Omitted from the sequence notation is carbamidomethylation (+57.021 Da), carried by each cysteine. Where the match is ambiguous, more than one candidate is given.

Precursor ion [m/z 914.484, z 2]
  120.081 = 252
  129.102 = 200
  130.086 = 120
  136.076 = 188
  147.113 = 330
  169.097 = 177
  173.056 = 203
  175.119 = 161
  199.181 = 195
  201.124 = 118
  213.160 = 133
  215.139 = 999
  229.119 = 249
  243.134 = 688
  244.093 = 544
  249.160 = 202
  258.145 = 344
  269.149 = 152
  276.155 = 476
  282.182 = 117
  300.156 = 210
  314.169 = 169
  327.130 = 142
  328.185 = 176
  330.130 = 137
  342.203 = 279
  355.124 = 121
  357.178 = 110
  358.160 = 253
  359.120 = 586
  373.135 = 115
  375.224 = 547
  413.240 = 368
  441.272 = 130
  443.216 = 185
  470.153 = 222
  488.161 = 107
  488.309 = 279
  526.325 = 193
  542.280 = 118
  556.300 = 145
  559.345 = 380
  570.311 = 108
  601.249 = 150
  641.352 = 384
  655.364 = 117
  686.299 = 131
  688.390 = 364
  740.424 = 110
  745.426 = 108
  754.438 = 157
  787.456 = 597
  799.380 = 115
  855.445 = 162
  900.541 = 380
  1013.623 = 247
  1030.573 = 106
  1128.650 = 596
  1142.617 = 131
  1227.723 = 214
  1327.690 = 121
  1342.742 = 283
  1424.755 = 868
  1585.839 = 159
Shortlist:
- LEDGADVDLIVEAIVEK: very high, 99%
PTMs: none; Formula: C80H134N18O30; Explained intensity: 68%; Bonds covered: 14 of 16; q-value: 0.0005; Residues the ladder does not order: L1-E2, G4-A5
Ion assignments: y1-H2O (129.102), y1-NH3 (130.086), y1 (147.113), internal DG (173.056), internal DL-CO (201.124), internal IV (213.160), a2 (215.139), internal DL (229.119), b2 (243.134), internal DGA (244.093), y2-H2O (258.145), y2 (276.155), internal VEA (300.156), internal EAI (314.169), internal VDL (328.185), internal DVD (330.130), internal DLI (342.203), b3 (358.160), internal DGAD (359.120), internal EDGA (373.135), y3 (375.224), internal IVEA (413.240), internal VDLI (441.272), internal DVDL (443.216), y4 (488.309), y5 (559.345), b6 (601.249), y6 (688.390), y7 (787.456), y8 (900.541), y9 (1013.623), y10 (1128.650), y11 (1227.723), y12 (1342.742), y15 (1585.839)

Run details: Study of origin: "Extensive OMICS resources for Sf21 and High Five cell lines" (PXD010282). Species in the dataset: Spodoptera frugiperda and Trichoplusia ni. Experimental condition: strain: Sf21; material: cells; extract: tryptic peptides, high pH reversed-phase prefractionated; method: MaxQuant Andromeda peak list, HCD FTMS. Digested with trypsin. Multiply charged fragments may be listed at their singly charged m/z, since the data were charge-deconvoluted.